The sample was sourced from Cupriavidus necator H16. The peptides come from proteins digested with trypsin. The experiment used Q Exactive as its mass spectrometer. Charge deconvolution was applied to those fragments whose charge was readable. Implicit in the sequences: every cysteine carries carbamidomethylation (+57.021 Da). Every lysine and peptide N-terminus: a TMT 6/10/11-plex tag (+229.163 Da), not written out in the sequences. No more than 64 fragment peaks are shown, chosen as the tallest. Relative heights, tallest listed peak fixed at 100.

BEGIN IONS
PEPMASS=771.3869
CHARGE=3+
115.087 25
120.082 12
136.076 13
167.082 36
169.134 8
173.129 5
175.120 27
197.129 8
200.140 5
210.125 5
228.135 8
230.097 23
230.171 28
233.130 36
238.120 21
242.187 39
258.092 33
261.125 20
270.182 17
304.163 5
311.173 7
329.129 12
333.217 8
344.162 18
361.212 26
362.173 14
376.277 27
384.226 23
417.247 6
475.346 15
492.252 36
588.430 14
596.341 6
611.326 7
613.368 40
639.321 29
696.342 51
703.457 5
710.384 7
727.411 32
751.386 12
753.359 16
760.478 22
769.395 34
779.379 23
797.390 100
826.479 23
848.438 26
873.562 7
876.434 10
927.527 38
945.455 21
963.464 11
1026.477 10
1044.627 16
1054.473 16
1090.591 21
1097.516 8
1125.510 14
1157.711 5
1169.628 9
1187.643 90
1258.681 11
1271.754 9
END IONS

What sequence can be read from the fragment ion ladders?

The neutral mass calculated from the precursor m/z 771.3869 and charge 3+ is 2311.139 Da.

y series | from C-terminus | start H2O + H+ (19.018):
y1 175.120: +156.102 = R
y2 304.163: +129.043 = E
y3 417.247: +113.084 = L/I
y5 613.368: +196.121 = a gap (could be P + V, in either order)
y6 727.411: +114.043 = N
y7 826.479: +99.068 = V
y8 927.527: +101.048 = T
y9 1090.591: +163.064 = Y
y10 1187.643: +97.052 = P
y11 1258.681: +71.038 = A
Gap between the last y ion and the whole peptide (MH+): 1053.47 = a gap that this step does not resolve

With a proton (1.007) as the starting point, the b ladder from the N-terminus reads:
b1 361.212: +360.205 = M with the terminal +229.16
b2 492.252: +131.040 = M
b3 639.321: +147.069 = F
b4 696.342: +57.021 = G
b5 797.390: +101.048 = T
b7 1054.473: +257.083 = a gap (could be C(+57.02) + P, or E + Q, in either order)
b8 1125.510: +71.037 = A

So far the sequence reads MMFGT{257.083}APYTVN{196.121}LER, with masses in place of the unread parts. L stands for leucine or isoleucine, which have the same mass.

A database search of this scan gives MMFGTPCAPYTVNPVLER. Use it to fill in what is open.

- PC[Carbamidomethyl]: calculated 257.083, observed 257.083
- PV: calculated 196.121, observed 196.121
Peptide mass: 2311.137 Da (calculated).

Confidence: 99%
Marked peaks:
b5 797.39
y10 1187.64
b4 696.34
y5 613.37
y8 927.53
b2 492.25
int. PY-CO 233.13
a5 769.40
int. PC 258.09
y6 727.41
b3 639.32
whole tag 230.17
y1 175.12
b1 361.21
int. PC-CO 230.10
b5-H2O 779.38
y7 826.48
y9 1090.59
int. PY 261.13
int. PYT-H2O 344.16
b7 1054.47
int. PYT 362.17
b8 1125.51
immonium Y 136.08
immonium F 120.08
int. PCA 329.13
y11 1258.68
b6-H2O 876.43
a7 1026.48
y10-H2O 1169.63
a1 333.22
int. PV 197.13
a8 1097.52
int. PV-CO 169.13
y6-NH3 710.38
a3 611.33
int. VNP 311.17
y3 417.25
y5-NH3 596.34
y2 304.16